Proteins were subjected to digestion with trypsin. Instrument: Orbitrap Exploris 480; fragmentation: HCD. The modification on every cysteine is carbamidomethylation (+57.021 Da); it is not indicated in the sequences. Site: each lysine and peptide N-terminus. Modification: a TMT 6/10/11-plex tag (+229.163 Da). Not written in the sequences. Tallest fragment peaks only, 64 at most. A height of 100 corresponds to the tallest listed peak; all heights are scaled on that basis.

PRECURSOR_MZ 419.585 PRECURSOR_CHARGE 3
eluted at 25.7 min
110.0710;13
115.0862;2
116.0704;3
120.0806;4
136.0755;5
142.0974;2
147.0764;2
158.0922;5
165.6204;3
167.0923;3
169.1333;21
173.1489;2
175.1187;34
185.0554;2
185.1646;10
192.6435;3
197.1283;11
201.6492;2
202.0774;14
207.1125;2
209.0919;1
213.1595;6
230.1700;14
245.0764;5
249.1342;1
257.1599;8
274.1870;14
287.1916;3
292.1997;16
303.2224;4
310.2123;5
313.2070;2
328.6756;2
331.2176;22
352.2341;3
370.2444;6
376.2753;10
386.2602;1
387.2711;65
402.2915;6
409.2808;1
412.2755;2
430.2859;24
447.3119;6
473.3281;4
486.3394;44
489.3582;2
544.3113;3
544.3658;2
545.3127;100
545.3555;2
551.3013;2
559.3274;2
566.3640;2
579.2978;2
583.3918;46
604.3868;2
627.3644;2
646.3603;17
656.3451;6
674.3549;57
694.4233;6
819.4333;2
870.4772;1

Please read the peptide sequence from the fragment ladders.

Precursor neutral mass is 1255.733 Da (m/z 419.585, charge state 3+).

Starting from water plus a proton (19.018), the y series reads from the C-terminus:
y1 175.1187: +156.1009 = R
y2 274.1870: +99.0683 = V
y3 387.2711: +113.0841 = L/I
y4 486.3394: +99.0683 = V
y5 583.3918: +97.0524 = P
End of the y ladder to MH+: 673.35 = an unresolved gap

Starting from a proton (1.007), the b series reads from the N-terminus:
b1 331.2176: +330.2103 = T with the terminal +229.16
b2 430.2859: +99.0683 = V
b3 545.3127: +115.0268 = D
b4 674.3549: +129.0422 = E
b6 870.4772: +196.1223 = a gap that could be P + V
From the last b ion to the whole peptide (MH+, less water): 368.25 = an unresolved gap

The peptide that matches is TVDEPVLVR, with a calculated mass of 1255.734 Da. The mass differences alone cannot distinguish L from I.

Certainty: 0.99
Matched peaks:
- y1-NH3, 158.09
- internal PV-CO, 169.13
- y1, 175.12
- internal VL-CO, 185.16
- internal PV, 197.13
- internal VL, 213.16
- tag ion, 230.17
- internal DE, 245.08
- y2-NH3, 257.16
- y2, 274.19
- y5²⁺, 292.20
- a1, 303.22
- internal PVL, 310.21
- b1, 331.22
- y3-NH3, 370.24
- y3, 387.27
- a2, 402.29
- internal PVLV, 409.28
- b2-H2O, 412.28
- b2, 430.29
- y4, 486.34
- b3, 545.31
- y5-NH3, 566.36
- y5, 583.39
- a4, 646.36
- b4-H2O, 656.35
- b4, 674.35
- y6-H2O, 694.42
- b6, 870.48